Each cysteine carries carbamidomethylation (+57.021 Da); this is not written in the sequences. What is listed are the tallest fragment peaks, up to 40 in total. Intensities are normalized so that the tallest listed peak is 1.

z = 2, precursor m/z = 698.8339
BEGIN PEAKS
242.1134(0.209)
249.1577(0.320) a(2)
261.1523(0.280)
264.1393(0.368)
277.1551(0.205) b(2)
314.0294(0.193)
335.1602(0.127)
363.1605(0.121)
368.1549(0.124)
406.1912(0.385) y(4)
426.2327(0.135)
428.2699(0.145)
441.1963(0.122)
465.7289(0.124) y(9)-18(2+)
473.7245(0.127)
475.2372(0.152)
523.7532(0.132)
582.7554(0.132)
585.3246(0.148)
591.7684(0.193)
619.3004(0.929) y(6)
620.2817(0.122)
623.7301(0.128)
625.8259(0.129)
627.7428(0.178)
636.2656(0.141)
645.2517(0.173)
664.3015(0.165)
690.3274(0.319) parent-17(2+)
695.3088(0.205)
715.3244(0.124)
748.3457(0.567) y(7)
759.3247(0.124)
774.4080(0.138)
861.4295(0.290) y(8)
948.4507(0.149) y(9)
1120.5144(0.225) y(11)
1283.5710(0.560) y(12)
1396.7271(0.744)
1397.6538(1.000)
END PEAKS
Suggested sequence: LYGDSLENVGSDK (prob. 99%)
Modified residues: none | Elemental formula: C59H93N15O24 | Calculated monoisotopic mass: 1395.6518 Da | Mass error: +1.0 ppm | Matched intensity: 40% | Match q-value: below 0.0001 | Source protein: Aspartic proteinase 3 (YPS1, P32329) | Neutral mass: 1395.653 Da | Stretches of unproven order: G3-D4, N8-V9, G10-K13

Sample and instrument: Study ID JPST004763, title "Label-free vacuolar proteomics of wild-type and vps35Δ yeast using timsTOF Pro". Organism of origin: Saccharomyces cerevisiae. Conditions of this sample: strain: BY4741; material: isolated vacuoles; genotype: vps35 deletion; time: stationary phase. Peptides were produced with trypsin as the protease. Note that the instrument was timsTOF Pro.